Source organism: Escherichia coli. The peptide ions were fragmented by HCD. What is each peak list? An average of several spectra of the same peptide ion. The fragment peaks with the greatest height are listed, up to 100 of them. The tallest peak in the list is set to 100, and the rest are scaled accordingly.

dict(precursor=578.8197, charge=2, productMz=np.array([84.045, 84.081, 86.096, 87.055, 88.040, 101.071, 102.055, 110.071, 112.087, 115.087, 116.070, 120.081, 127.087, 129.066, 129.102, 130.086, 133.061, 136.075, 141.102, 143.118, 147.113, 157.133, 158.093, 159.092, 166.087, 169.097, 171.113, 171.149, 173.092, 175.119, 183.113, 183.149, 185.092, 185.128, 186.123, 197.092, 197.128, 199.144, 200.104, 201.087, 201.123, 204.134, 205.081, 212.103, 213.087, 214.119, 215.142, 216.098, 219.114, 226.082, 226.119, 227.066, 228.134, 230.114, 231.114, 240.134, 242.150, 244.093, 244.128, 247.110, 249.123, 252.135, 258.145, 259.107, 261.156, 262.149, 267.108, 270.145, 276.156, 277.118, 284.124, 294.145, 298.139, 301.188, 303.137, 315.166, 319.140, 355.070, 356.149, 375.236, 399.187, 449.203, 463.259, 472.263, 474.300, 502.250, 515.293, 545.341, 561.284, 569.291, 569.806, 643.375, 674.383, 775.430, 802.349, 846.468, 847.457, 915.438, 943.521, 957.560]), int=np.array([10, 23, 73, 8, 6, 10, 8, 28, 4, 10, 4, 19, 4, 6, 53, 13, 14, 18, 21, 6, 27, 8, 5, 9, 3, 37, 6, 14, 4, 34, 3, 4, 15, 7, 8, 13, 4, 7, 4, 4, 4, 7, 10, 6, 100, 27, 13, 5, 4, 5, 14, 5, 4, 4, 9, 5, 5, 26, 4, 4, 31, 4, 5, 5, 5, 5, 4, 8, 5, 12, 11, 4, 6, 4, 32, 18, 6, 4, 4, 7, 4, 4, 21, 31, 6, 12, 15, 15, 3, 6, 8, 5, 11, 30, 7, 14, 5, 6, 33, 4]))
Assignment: VNPATEAVISR
Confidence: 99%
Theoretical neutral mass: 1155.6248 Da; Bond coverage: 9 of 10; Stretches of unproven order: V1-N2
Labelled peaks: {"y1 +R": 175.119, "y2 +S": 262.149, "y3 +I": 375.236, "y4 +V": 474.300, "y5 +A": 545.341, "y6 +E": 674.383, "y7 +T": 775.430, "y8 +A": 846.468, "y9 +P": 943.521, "y9++": 472.263, "b2 +VN": 214.119, "y1-NH3": 158.093, "y9-H2O++": 463.259, "b2-NH3": 197.092, "b3-NH3": 294.145, "a2": 186.123, "int PAT-H2O": 252.135, "int PAT": 270.145, "int PATE": 399.187, "int PATEAV": 569.291, "imm. E-H2O": 84.045, "imm. L/I": 86.096, "imm. N": 87.055, "imm. E": 102.055, "imm. R-NH3": 112.087, "y8 M+1": 847.457}